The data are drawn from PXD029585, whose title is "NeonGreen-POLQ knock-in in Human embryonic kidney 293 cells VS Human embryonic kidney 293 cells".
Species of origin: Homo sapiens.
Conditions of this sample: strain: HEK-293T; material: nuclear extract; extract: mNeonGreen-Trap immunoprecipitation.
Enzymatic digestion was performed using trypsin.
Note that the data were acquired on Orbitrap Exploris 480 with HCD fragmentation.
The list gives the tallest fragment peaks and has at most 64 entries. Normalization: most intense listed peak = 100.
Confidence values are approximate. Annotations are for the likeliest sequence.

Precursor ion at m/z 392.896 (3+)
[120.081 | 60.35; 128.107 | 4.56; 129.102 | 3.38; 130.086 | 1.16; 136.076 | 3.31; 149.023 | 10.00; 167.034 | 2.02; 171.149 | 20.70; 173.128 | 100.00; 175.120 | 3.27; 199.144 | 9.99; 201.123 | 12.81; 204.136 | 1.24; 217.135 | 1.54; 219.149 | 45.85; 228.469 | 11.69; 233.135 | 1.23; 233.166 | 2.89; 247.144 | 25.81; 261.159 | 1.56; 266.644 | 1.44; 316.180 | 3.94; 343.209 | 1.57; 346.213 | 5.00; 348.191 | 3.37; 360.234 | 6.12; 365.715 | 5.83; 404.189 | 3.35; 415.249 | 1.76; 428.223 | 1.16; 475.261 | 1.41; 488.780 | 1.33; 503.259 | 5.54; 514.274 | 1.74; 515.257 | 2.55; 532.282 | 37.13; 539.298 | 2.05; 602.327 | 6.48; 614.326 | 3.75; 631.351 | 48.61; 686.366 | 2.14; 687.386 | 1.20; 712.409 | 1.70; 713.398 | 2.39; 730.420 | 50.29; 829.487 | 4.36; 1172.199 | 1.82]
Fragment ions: y2 204.136 | y3 360.234 | y4 475.261 | y5 532.282 | y5²⁺ 266.644 | y6 631.351 | y6²⁺ 316.180 | y7 730.420 | y7²⁺ 365.715 | y8 829.487 | y8²⁺ 415.249 | y9²⁺ 488.780 | b2 201.123 | b3 348.191 | y1-H2O 129.102 | y1-NH3 130.086 | y3-NH3 343.209 | y5-H2O 514.274 | y5-NH3 515.257 | y6-NH3 614.326 | y7-H2O 712.409 | y7-NH3 713.398 | a2 173.128 | internal VV-CO 171.149 | internal VV 199.144 | internal FV-CO 219.149 | internal LF-CO 233.166 | internal FV 247.144 | internal LF 261.159 | internal FVV 346.213 | internal VGDR 428.223 | imm F 120.081
Possible peptides:
#1 SLFVVVGDRGK (prob. 99%)
Mods: none
Elemental formula: C53H89N15O15
Calculated mass: 1175.6663 Da
Share of listed intensity explained: 89%
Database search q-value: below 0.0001
Protein: RNA cytidine acetyltransferase (NAT10, Q9H0A0)
Residues: 24-34
Protein's organism: Homo sapiens
Measured neutral mass: 1175.666 Da